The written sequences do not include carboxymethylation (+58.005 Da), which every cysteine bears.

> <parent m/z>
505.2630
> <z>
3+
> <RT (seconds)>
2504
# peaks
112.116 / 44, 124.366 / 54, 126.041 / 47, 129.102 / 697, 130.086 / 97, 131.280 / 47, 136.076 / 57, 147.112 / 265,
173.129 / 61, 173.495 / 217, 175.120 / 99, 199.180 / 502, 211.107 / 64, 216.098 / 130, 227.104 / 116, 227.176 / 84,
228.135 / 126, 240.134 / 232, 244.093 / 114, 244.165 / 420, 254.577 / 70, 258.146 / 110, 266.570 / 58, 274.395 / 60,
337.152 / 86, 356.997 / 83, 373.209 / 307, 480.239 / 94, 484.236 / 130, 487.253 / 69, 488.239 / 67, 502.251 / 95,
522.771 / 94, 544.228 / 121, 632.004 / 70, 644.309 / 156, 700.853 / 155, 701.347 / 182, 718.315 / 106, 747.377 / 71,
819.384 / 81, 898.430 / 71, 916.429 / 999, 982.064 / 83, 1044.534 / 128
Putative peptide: ILNEKPTTDEPEK, 0.99
Calculated mass: 1512.7672 Da
Explained intensity: 65%
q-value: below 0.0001
Observed mass: 1512.767 Da
Peaks accounted for: 129.10 [y1-H2O] | 130.09 [y1-NH3] | 147.11 [y1] | 199.18 [a2] | 216.10 [int. NE-CO] | 227.10 [int. EP] | 227.18 [b2] | 228.14 [int. LN] | 244.09 [int. NE] | 258.15 [y2-H2O] | 373.21 [y3] | 484.24 [y4-H2O] | 502.25 [y4] | 522.77 [y9++] | 544.23 [int. PTTDE] | 644.31 [y11++] | 700.85 [y12++] | 819.38 [y7] | 898.43 [y8-H2O] | 916.43 [y8] | 1044.53 [y9]

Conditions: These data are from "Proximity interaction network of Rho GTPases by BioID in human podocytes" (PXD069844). The biological source of the sample is Homo sapiens. Experimental condition: material: immortalized podocytes, streptavidin pulldown. Protease: trypsin. Measured on Orbitrap Fusion.